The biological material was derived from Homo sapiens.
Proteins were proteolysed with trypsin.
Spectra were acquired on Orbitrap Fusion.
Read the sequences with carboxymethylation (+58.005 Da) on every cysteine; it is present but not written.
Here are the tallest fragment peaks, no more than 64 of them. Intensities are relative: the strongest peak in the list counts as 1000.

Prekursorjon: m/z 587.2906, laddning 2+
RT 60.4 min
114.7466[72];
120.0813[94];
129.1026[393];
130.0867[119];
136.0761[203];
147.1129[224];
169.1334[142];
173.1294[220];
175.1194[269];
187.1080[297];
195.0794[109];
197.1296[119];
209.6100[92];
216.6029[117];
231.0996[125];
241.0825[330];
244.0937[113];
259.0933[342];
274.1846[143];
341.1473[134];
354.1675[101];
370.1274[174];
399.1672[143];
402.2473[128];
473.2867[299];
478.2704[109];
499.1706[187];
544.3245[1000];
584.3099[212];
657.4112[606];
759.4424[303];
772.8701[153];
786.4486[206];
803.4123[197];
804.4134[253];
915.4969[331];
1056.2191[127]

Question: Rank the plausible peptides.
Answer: EEEEIAAQVR (99%)

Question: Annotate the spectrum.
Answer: 544.3245 y5, 657.4112 y6, 259.0933 b2, 915.4969 y8, 241.0825 b2-H2O, 473.2867 y4, 175.1194 y1, 786.4486 y7, 499.1706 b4-H2O, 370.1274 b3-H2O, 274.1846 y2, 402.2473 y3, 231.0996 a2

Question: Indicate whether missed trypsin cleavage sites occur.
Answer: It has none.